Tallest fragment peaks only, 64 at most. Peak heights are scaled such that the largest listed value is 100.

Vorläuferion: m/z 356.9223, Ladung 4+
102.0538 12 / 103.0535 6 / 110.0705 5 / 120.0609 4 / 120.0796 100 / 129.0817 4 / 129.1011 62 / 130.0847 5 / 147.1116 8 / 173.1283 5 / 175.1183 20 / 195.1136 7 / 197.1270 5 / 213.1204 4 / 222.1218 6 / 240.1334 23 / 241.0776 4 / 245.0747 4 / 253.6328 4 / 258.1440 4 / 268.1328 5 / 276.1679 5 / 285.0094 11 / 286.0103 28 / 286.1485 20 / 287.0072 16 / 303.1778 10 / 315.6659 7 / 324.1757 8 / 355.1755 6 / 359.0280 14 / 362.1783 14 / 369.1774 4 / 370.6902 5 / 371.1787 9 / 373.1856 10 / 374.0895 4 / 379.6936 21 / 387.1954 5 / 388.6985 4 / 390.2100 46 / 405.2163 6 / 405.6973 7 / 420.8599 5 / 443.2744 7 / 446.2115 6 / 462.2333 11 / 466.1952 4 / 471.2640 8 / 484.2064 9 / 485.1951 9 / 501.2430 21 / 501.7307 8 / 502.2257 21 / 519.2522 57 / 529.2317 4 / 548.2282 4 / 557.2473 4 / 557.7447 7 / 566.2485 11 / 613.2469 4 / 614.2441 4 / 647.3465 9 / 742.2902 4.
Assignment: FKEEDEKESQR
ID confidence: confident
Mods: none; Chemical formula: C59H93N17O24; Calculated mass: 1423.6579 Da; Mass error: +1.5 ppm; Explained intensity: 56%; Residues the ladder does not order: F1-K2
Matched peaks: imm(E) at 102.05 | imm(F) at 120.08 | y1+ at 175.12 | int. KE-H2O at 240.13 | int. ED at 245.07 | int. KE at 258.14 | b2+ at 276.17 | y2-NH3+ at 286.15 | y2+ at 303.18 | y5-NH3++ at 315.67 | y5++ at 324.18 | y3-NH3+ at 373.19 | y6-H2O++ at 379.69 | y6++ at 388.70 | y3+ at 390.21 | b3+ at 405.22 | y7++ at 446.21 | y4-H2O+ at 501.24 | y8-H2O++ at 501.73 | y4-NH3+ at 502.23 | y4+ at 519.25 | y9-H2O++ at 566.25 | y5+ at 647.35

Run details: Sample conditions: organism: Saccharomyces cerevisiae. Proteins were proteolysed with trypsin. Fragmentation was carried out by HCD.